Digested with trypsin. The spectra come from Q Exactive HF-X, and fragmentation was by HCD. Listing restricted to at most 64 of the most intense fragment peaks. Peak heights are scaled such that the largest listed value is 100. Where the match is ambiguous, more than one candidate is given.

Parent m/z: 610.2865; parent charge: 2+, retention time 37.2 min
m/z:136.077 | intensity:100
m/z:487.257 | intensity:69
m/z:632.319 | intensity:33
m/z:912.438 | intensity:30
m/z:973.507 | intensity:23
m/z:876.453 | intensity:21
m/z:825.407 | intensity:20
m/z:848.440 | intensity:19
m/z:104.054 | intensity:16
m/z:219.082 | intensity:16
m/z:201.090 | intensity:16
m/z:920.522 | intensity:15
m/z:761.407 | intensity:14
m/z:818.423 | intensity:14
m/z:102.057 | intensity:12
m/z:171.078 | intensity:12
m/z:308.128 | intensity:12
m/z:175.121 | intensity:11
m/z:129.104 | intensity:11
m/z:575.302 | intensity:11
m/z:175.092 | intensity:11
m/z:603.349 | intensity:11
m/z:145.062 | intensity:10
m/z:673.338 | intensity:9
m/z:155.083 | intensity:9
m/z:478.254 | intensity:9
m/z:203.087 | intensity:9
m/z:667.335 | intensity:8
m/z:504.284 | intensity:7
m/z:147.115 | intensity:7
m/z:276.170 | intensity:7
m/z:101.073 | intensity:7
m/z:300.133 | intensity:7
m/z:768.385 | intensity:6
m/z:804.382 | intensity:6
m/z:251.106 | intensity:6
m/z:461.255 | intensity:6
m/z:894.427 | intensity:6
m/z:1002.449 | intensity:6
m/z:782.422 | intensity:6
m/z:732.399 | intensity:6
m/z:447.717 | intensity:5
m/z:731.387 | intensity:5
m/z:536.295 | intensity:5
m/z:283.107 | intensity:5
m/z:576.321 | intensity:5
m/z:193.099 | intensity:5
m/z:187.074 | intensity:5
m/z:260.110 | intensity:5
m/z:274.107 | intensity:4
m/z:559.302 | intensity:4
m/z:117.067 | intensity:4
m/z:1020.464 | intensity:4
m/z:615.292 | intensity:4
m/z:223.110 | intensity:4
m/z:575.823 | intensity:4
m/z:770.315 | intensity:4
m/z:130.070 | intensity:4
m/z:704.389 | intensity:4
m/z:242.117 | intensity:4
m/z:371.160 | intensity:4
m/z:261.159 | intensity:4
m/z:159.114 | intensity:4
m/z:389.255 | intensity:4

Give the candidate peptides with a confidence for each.
SGYSGTMM[Oxidation]LTR
Estimated probability: 90%
Alternatives: SGYSGTM[Oxidation]MLTR, 5%

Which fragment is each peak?
175.121 is y1, 276.170 is y2, 389.255 is y3, 536.295 is y4, 667.335 is y5, 768.385 is y6, 825.407 is y7, 912.438 is y8, 145.062 is b2, 308.128 is b3, 704.389 is y6-CH4SO, 761.407 is y7-CH4SO, 848.440 is y8-CH4SO, 894.427 is y8-H2O, 447.717 is y8-H2O 2+, 117.067 is a2, 104.054 is immonium M, 136.077 is immonium Y

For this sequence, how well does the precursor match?
The theoretical value, m/z 610.2759, yields a relative error of +17.3 ppm.

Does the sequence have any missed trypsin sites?
No, none.